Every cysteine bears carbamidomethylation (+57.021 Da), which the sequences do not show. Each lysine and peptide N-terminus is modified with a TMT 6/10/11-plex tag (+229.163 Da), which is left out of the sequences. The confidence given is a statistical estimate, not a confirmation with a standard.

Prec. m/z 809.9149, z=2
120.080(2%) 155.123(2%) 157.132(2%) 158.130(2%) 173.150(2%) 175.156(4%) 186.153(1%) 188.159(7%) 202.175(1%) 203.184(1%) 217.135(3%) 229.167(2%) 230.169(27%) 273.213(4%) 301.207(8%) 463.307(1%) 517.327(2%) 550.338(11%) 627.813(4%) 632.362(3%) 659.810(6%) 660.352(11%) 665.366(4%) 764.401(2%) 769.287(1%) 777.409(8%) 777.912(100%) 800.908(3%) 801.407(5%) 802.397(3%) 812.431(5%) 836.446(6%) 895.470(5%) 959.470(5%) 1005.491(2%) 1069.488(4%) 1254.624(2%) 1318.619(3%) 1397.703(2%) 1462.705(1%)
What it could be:
1. APFDM[Oxidation]FDSSK: 99%
Intensity explained: 82%
Bonds covered: 6 of 9
Residues the ladder does not order: P2-D4, S9-K10
Peaks accounted for: {"120.080": "imm. F", "230.169": "tag ion", "273.213": "a1", "301.207": "b1", "463.307": "y2", "517.327": "a3", "550.338": "y3", "627.813": "y9-CH4SO++", "632.362": "a4", "659.810": "y9++", "660.352": "b4", "665.366": "y4", "769.287": "internal-PFDM[Oxidation]FD", "777.912": "precursor-CH4SO++", "800.908": "precursor-H2O++", "801.407": "precursor-NH3++", "812.431": "y5", "895.470": "y6-CH4SO", "959.470": "y6", "1005.491": "b7-CH4SO", "1069.488": "b7", "1254.624": "y9-CH4SO", "1318.619": "y9"}

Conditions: Experimental condition: organism: Haematococcus pluvialis; material: extracellular vesicles from culture medium; treatment: high light (350 µmol/m2/s) and sodium acetate (45 mM) stress; extract: exosome protein extraction kit, tryptic peptides; method: TMT labelling, HPLC fractionation, LC-MS/MS. Digestion: trypsin.